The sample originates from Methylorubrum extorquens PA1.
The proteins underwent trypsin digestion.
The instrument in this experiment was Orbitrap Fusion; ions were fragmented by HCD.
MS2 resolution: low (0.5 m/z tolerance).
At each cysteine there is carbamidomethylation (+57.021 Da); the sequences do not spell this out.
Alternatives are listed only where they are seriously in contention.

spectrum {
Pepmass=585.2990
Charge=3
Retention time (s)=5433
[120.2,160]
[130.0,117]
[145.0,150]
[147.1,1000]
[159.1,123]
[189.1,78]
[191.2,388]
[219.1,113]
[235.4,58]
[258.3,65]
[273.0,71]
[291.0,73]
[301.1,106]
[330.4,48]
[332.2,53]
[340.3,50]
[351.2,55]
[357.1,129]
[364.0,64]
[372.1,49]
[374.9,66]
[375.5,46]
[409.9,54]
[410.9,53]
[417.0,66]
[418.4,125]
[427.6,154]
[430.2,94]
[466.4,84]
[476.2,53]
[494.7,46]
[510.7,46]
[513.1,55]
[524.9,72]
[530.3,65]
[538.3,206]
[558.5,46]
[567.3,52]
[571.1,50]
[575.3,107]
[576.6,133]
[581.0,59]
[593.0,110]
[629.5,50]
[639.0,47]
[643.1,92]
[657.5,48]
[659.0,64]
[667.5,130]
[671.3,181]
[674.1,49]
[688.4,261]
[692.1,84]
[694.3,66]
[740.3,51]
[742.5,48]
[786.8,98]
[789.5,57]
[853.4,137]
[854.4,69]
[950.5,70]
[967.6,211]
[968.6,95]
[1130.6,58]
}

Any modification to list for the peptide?
No, there is none to report.

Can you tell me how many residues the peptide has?
14 residues.

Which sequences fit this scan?
1. AFIENLVNWEYVEK (confidence 0.99)

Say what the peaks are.
ion	m/z
F immonium	120.2
y1	147.1
W immonium	159.1
a2	191.2
b2	219.1
b3	332.2
y4	538.3
b5	575.3
y5	667.5
b6-NH3	671.3
b6	688.4
y6	853.4
y6 iso1	854.4

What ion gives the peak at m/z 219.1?
The peak at m/z 219.1 is the ion b2, which here means the first 2 residues (AF), charge 1+.

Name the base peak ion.
m/z 147.1 is assigned as y1, that is, the last residue (K), charge 1+.